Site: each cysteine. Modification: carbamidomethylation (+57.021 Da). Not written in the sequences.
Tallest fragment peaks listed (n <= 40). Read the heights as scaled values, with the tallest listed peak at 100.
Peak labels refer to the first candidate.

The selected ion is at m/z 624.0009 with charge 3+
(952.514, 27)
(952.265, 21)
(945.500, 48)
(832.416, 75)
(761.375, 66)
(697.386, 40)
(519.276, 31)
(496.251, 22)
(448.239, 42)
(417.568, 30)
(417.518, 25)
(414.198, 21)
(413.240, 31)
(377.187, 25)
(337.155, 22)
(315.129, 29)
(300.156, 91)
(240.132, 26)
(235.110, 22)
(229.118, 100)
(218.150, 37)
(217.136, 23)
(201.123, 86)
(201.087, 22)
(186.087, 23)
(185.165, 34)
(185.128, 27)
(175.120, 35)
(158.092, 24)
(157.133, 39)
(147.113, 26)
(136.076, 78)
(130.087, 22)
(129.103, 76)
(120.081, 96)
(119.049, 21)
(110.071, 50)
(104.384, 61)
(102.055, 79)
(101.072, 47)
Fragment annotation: imm(Q) at 101.072 | imm(E) at 102.055 | y1-H2O at 129.103 | y1-NH3 at 130.087 | y1 at 147.113 | internal-AI-CO at 157.133 | internal-NA-CO at 158.092 | internal-AI at 185.128 | internal-NA at 186.087 | internal-EA at 201.087 | a2 at 201.123 | y2 at 218.150 | b2 at 229.118 | b3 at 300.156 | internal-NAE at 315.129 | b4 at 413.240 | internal-VNAE at 414.198 | y4 at 448.239 | y5 at 519.276 | b7 at 697.386 | y7 at 761.375 | y8 at 832.416 | y9 at 945.500
Peptide candidates:
1. VEAIVNAEVLANQATEAK - 99%
Mods: none
Elemental formula: C80H136N22O29
Theoretical neutral mass: 1868.9844 Da
Mass error: -1.9 ppm
Share of listed intensity explained: 64%
Backbone bonds with an ion: 11 of 17
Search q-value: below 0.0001
Protein match: Alanine--tRNA ligase (alaS, Q7WHL6)
Species: Bordetella bronchiseptica

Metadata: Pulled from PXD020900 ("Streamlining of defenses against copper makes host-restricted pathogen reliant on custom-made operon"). Origin (species): Bordetella bronchiseptica. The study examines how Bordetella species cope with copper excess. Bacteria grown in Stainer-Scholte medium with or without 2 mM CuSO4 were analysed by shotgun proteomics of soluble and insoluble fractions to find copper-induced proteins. Sample details: material: cells; medium: Stainer-Scholte medium. Enzyme: trypsin. Spectra were acquired on Q Exactive.